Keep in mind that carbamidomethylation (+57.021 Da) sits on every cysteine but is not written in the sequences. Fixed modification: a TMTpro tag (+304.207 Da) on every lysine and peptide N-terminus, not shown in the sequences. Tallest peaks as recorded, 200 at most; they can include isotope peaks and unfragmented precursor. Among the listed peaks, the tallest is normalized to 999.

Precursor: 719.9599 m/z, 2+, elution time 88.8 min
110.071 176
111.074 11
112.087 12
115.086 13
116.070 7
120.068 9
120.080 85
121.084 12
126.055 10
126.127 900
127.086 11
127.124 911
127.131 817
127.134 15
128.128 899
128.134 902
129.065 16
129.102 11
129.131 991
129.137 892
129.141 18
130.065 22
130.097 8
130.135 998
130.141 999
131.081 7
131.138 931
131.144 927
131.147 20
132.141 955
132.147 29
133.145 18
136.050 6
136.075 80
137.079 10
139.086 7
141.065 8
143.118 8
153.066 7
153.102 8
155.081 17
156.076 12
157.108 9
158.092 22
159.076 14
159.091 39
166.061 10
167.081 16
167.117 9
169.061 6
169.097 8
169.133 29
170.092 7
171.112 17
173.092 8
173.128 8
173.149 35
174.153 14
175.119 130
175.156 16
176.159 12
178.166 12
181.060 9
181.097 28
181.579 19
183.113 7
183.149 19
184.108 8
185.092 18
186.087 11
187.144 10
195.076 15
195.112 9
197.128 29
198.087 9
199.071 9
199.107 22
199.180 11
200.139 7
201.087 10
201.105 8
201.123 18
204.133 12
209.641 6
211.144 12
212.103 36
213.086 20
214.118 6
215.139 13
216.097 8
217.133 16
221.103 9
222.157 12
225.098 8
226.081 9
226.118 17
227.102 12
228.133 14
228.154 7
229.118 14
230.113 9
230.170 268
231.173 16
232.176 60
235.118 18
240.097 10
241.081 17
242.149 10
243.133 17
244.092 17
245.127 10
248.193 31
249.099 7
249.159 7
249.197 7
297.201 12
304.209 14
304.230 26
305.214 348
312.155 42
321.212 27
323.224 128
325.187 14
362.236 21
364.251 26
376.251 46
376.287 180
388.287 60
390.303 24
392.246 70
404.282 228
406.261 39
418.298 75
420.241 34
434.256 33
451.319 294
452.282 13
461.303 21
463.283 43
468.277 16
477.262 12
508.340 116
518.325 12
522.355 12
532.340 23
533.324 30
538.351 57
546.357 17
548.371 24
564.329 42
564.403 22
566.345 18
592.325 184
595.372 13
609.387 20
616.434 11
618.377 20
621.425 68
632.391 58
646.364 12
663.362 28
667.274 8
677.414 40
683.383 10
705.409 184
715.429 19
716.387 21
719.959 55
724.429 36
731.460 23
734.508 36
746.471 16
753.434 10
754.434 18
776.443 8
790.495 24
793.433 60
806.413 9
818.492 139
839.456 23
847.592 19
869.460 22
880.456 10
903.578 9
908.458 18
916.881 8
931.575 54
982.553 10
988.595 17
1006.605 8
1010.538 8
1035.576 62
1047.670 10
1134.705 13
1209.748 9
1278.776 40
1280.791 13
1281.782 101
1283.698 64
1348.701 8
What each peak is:
- 451.319: y(1)
- 508.340: y(2)
- 621.425: y(3)
- 734.508: y(4)
- 847.592: y(5)
- 1047.670: y(7)
- 392.246: b(1)
- 463.283: b(2)
- 592.325: b(3)
- 705.409: b(4)
- 818.492: b(5)
- 931.575: b(6)
- 988.595: b(7)
- 364.251: a(1)
- 564.329: a(3)
- 677.414: a(4)
- 790.495: a(5)
- 903.578: a(6)
- 719.959: p++
- 305.214: tag ion
- 126.127: reporter ion
- 127.124: reporter ion
- 127.131: reporter ion
- 127.134: reporter ion
- 128.128: reporter ion
- 128.134: reporter ion
- 129.131: reporter ion
- 129.137: reporter ion
- 129.141: reporter ion
- 130.135: reporter ion
- 130.141: reporter ion
- 131.138: reporter ion
- 131.144: reporter ion
- 131.147: reporter ion
- 132.141: reporter ion
- 132.147: reporter ion
- 133.145: reporter ion
ID: SAELLLGK [confident, 99%]
Modifications: only the fixed ones
Molecular formula: C53[13C]14H117N11[15N]4O18
Explained intensity: 76%
Backbone bonds with an ion: 7 of 7
Protein match: Lysine-specific demethylase 3B (Kdm3b, Q6ZPY7)
Observed mass: 1437.905 Da
Order not fixed by the main ion series: none

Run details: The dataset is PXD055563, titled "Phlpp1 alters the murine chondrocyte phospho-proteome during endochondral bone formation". Sampled organism(s): Mus musculus. Recorded for this sample: material: chondrocytes; extract: total protein (unenriched); fraction: 01. Digested with trypsin. Tandem mass spectra were obtained on Orbitrap Fusion Lumos.